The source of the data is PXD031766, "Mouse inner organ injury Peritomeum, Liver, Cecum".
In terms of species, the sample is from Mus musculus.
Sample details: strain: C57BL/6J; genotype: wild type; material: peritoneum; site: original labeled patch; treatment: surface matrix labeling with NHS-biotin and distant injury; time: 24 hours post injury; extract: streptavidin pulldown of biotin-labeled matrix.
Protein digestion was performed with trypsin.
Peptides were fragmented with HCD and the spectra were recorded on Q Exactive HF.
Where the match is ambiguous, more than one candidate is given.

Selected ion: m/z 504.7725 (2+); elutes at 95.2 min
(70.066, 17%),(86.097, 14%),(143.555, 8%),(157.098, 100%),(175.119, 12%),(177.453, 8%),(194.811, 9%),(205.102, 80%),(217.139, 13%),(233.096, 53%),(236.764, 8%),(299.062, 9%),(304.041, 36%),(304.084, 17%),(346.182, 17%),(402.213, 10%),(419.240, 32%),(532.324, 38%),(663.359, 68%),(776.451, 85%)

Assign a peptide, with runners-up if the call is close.
- TMLMLPFR | very high

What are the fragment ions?
P immonium at 70.07 | L/I immonium at 86.10 | y1 at 175.12 | a2 at 205.10 | b2 at 233.10 | b3 at 346.18 | y3-17 at 402.21 | y3 at 419.24 | y4 at 532.32 | y5 at 663.36 | y6 at 776.45